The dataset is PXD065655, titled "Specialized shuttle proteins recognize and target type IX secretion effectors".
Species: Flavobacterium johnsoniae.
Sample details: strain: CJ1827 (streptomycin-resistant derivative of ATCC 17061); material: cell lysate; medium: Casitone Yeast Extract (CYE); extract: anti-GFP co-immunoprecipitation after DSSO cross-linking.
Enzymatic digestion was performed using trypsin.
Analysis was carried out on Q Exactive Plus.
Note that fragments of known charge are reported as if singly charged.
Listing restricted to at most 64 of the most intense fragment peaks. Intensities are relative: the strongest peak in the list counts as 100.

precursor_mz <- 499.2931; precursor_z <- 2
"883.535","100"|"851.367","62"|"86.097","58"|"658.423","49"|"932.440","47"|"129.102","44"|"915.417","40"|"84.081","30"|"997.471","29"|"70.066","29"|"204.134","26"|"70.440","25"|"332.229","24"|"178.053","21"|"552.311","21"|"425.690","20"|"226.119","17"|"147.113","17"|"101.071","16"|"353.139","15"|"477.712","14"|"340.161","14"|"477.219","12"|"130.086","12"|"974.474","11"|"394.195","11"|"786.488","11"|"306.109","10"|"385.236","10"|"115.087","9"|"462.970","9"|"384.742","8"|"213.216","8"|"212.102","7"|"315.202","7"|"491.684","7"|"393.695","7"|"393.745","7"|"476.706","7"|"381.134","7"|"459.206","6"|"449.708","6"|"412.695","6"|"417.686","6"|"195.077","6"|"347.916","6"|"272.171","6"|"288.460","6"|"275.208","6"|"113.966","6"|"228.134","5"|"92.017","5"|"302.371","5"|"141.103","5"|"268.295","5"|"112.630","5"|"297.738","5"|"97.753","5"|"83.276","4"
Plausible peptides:
1. NPQGGIVK(cam)K (confidence 75%)
Observed mass: 996.572 Da
Peaks accounted for: 147.113 = y1 +K; 332.229 = y2 +K(cam); 658.423 = y6; 786.488 = y7 +Q; 393.745 = y7++; 883.535 = y8 +P; 212.102 = b2 +NP; 340.161 = b3 +Q; 129.102 = y1-H2O; 130.086 = y1-NH3; 315.202 = y2-NH3; 385.236 = y7-NH3++; 195.077 = b2-NH3; 228.134 = internal-GGI; 552.311 = internal-PQGGIV; 70.066 = immonium P; 84.081 = immonium K-NH3; 86.097 = immonium L/I; 101.071 = immonium Q